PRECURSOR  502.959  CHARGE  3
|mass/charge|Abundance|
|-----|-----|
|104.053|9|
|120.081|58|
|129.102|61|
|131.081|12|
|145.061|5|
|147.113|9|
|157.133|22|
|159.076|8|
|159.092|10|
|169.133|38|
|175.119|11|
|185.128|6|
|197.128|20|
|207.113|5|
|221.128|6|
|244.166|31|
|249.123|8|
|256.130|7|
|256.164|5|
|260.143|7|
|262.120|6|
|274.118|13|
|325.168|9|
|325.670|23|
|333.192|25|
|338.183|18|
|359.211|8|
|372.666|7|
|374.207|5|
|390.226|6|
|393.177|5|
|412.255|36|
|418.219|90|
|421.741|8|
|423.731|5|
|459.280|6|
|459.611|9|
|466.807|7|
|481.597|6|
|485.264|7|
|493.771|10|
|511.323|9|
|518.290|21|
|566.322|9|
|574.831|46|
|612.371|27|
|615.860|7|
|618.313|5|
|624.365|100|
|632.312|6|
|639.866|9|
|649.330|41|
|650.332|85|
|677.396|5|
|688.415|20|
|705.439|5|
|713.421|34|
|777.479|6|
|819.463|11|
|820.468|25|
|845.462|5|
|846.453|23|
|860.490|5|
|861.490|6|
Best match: MKVLSSLASMKRR
Estimated probability: 99%
Molecular formula: C63H119N21O17S2
Theoretical neutral mass: 1505.8534 Da
Protein: Large ribosomal subunit protein bL36 (rpmJ, B2ULH4)
Residues: 91-103
Protein's organism: Akkermansia muciniphila
Stretches of unproven order: S5-R12
Matched peaks: 175.119 y1+, 518.290 y9++, 574.831 y10++, 624.365 y11++, 688.415 y12++, 459.280 y12+++, 260.143 b2+, 359.211 b3+, 566.322 y10-NH3++, 104.053 M immonium, 459.611 y12+++ M+1

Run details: The sample comes from Akkermansia muciniphila ATCC BAA-835. Conditions of this sample: strain: MucT (ATCC BAA-835); material: cells; medium: basal medium; treatment: vehicle control; time: 21 h. Protease: trypsin. Fragmentation: HCD; instrument: Orbitrap Exploris 480.